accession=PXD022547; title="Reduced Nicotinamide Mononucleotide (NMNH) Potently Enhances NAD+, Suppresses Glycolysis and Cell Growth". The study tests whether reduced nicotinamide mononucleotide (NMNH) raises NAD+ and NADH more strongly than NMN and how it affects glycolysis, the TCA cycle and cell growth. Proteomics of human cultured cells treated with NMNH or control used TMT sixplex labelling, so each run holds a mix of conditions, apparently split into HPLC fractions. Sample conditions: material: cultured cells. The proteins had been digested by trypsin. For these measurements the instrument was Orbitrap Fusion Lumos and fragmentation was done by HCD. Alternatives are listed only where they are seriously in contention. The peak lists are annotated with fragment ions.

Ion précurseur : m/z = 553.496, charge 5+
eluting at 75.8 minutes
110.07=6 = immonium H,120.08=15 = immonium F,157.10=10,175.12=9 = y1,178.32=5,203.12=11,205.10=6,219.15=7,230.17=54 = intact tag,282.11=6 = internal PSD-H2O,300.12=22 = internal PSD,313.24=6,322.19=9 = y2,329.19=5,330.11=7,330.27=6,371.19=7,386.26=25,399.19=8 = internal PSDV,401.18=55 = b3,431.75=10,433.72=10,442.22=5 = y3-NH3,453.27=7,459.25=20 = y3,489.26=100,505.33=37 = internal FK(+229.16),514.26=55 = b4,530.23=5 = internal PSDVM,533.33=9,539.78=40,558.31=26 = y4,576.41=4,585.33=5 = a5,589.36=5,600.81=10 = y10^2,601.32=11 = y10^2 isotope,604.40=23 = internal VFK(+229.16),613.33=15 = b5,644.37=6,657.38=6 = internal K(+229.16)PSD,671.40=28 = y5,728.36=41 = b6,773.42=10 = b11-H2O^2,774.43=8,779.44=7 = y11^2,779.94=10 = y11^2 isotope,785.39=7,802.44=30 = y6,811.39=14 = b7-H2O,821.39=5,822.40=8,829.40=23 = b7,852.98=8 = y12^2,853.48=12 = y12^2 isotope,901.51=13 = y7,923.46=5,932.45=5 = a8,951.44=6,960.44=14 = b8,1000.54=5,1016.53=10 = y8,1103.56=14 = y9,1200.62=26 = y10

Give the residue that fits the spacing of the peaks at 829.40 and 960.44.
The gap equals 131.04 and corresponds to methionine (M), which has a residue mass of 131.04.

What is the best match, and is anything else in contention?
REDIVDTMVFK(+229.16)PSDVMLVHFR [0.99]

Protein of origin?
Ataxin-2-like protein (ATXN2L, Q8WWM7), residues 176 to 196.

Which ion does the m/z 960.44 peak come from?
The peak at m/z 960.44 is b8: the first 8 residues (REDIVDTM), charge 1+.